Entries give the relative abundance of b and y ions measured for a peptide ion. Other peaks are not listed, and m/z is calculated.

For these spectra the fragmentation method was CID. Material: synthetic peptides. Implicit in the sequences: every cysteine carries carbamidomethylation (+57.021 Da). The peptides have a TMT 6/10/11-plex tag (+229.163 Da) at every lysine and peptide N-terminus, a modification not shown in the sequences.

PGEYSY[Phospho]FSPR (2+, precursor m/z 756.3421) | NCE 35
<pre>
272.172 [539] "y(2)"
359.204 [160] "y(3)"
375.155 [20] "y(5)++"
384.244 [170] "b(2)"
418.671 [20] "y(6)++"
500.202 [10] "y(7)++"
506.272 [130] "y(4)"
513.287 [919] "b(3)"
564.724 [70] "y(8)++"
676.350 [420] "b(4)"
749.302 [110] "y(5)"
763.382 [110] "b(5)"
836.334 [360] "y(6)"
999.397 [999] "y(7)"
1006.412 [230] "b(6)"
1128.440 [50] "y(8)"
1153.480 [400] "b(7)"
1185.461 [240] "y(9)"
1240.512 [350] "b(8)"
1337.565 [370] "b(9)"
</pre>

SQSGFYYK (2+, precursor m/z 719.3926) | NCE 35
<pre>
317.202 [340] "b(1)"
376.276 [789] "y(1)"
445.261 [500] "b(2)"
497.266 [10] "y(6)++"
532.293 [440] "b(3)"
539.339 [859] "y(2)"
561.295 [60] "y(7)++"
589.314 [410] "b(4)"
702.402 [999] "y(3)"
736.383 [739] "b(5)"
849.471 [360] "y(4)"
899.446 [819] "b(6)"
906.492 [819] "y(5)"
993.524 [949] "y(6)"
1062.509 [639] "b(7)"
1121.583 [470] "y(7)"
</pre>

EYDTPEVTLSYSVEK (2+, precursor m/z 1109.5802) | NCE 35
<pre>
359.213 [90] "b(1)"
376.276 [150] "y(1)"
505.318 [70] "y(2)"
522.276 [100] "b(2)"
578.327 [10] "y(8)++"
604.387 [60] "y(3)"
637.303 [999] "b(3)"
691.419 [170] "y(4)"
692.382 [60] "y(10)++"
738.351 [270] "b(4)"
791.432 [10] "y(12)++"
848.946 [20] "y(13)++"
854.482 [100] "y(5)"
930.477 [10] "y(14)++"
941.514 [250] "y(6)"
964.446 [130] "b(6)"
1054.598 [130] "y(7)"
1063.515 [230] "b(7)"
1155.646 [260] "y(8)"
1164.562 [70] "b(8)"
1254.714 [110] "y(9)"
1277.646 [90] "b(9)"
1364.678 [40] "b(10)"
1383.757 [20] "y(10)"
1480.810 [370] "y(11)"
1527.742 [30] "b(11)"
1581.857 [589] "y(12)"
1614.774 [60] "b(12)"
1696.884 [60] "y(13)"
1713.842 [30] "b(13)"
1842.885 [60] "b(14)"
1859.948 [40] "y(14)"
</pre>

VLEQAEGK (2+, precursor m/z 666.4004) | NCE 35
<pre>
329.239 [579] "b(1)"
376.276 [150] "y(1)"
433.297 [819] "y(2)"
442.323 [410] "b(2)"
502.285 [20] "y(7)++"
562.340 [400] "y(3)"
571.365 [799] "b(3)"
633.377 [619] "y(4)"
699.424 [450] "b(4)"
761.435 [480] "y(5)"
770.461 [370] "b(5)"
890.478 [569] "y(6)"
899.504 [589] "b(6)"
956.525 [110] "b(7)"
1003.562 [999] "y(7)"
</pre>

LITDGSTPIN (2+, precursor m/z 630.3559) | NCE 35
<pre>
343.198 [310] "y(3)"
444.245 [40] "y(4)"
456.338 [20] "b(2)"
531.277 [999] "y(5)"
557.386 [80] "b(3)"
588.299 [30] "y(6)"
672.413 [10] "b(4)"
703.326 [20] "y(7)"
729.434 [10] "b(5)"
804.373 [10] "y(8)"
816.466 [50] "b(6)"
917.457 [470] "y(9)"
1014.567 [10] "b(8)"
1127.651 [40] "b(9)"
</pre>

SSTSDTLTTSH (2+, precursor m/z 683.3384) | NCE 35
<pre>
243.109 [440] "y(2)"
279.648 [40] "y(5)++"
330.172 [120] "y(6)++"
344.156 [260] "y(3)"
404.234 [280] "b(2)"
445.204 [460] "y(4)"
481.725 [20] "y(9)++"
505.282 [120] "b(3)"
558.288 [110] "y(5)"
592.314 [120] "b(4)"
659.336 [999] "y(6)"
707.341 [869] "b(5)"
774.363 [90] "y(7)"
808.389 [370] "b(6)"
861.395 [280] "y(8)"
921.473 [869] "b(7)"
1022.520 [669] "b(8)"
1123.568 [380] "b(9)"
1210.600 [729] "b(10)"
</pre>

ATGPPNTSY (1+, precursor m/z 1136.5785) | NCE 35
<pre>
402.255 [180] "b(2)"
459.276 [230] "b(3)"
556.329 [110] "b(4)"
581.257 [60] "y(5)"
653.382 [10] "b(5)"
678.309 [999] "y(6)"
735.331 [130] "y(7)"
767.425 [360] "b(6)"
836.378 [190] "y(8)"
868.473 [400] "b(7)"
955.505 [549] "b(8)"
</pre>

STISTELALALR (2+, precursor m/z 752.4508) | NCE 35
<pre>
288.203 [40] "y(2)"
317.202 [250] "b(1)"
359.240 [80] "y(3)"
418.250 [410] "b(2)"
472.324 [150] "y(4)"
487.287 [90] "y(9)++"
531.334 [440] "b(3)"
543.361 [140] "y(5)"
618.366 [280] "b(4)"
656.445 [779] "y(6)"
719.414 [160] "b(5)"
785.488 [170] "y(7)"
848.456 [999] "b(6)"
886.536 [270] "y(8)"
961.540 [350] "b(7)"
973.568 [969] "y(9)"
1032.578 [719] "b(8)"
1086.652 [420] "y(10)"
1145.661 [390] "b(9)"
1187.699 [480] "y(11)"
1216.699 [380] "b(10)"
1329.783 [180] "b(11)"
</pre>

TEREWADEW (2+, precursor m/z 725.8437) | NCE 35
<pre>
331.218 [10] "b(1)"
373.206 [30] "b(4)++"
460.260 [40] "b(2)"
466.245 [20] "b(5)++"
501.764 [50] "b(6)++"
559.277 [999] "b(7)++"
616.362 [70] "b(3)"
623.799 [300] "b(8)++"
706.283 [20] "y(5)"
745.404 [30] "b(4)"
931.484 [10] "b(5)"
991.427 [30] "y(7)"
1002.521 [20] "b(6)"
1117.548 [30] "b(7)"
1246.590 [20] "b(8)"
</pre>

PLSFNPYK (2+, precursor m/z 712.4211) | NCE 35
<pre>
327.223 [10] "b(1)"
375.721 [20] "y(4)++"
376.276 [300] "y(1)"
440.307 [240] "b(2)"
527.339 [330] "b(3)"
539.339 [90] "y(2)"
549.313 [20] "y(7)++"
636.392 [999] "y(3)"
674.407 [230] "b(4)"
750.435 [360] "y(4)"
788.450 [799] "b(5)"
885.503 [40] "b(6)"
897.503 [300] "y(5)"
984.535 [440] "y(6)"
1048.567 [150] "b(7)"
1097.619 [70] "y(7)"
</pre>

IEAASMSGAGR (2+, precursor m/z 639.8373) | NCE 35
<pre>
232.140 [30] "y(2)"
303.178 [10] "y(3)"
343.254 [380] "b(1)"
360.199 [60] "y(4)"
447.231 [120] "y(5)"
468.714 [10] "y(10)++"
472.297 [679] "b(2)"
543.334 [300] "b(3)"
578.271 [110] "y(6)"
614.371 [360] "b(4)"
665.304 [230] "y(7)"
701.403 [320] "b(5)"
736.341 [310] "y(8)"
807.378 [769] "y(9)"
832.444 [150] "b(6)"
919.476 [230] "b(7)"
936.420 [999] "y(10)"
976.497 [150] "b(8)"
1047.534 [230] "b(9)"
1104.556 [230] "b(10)"
</pre>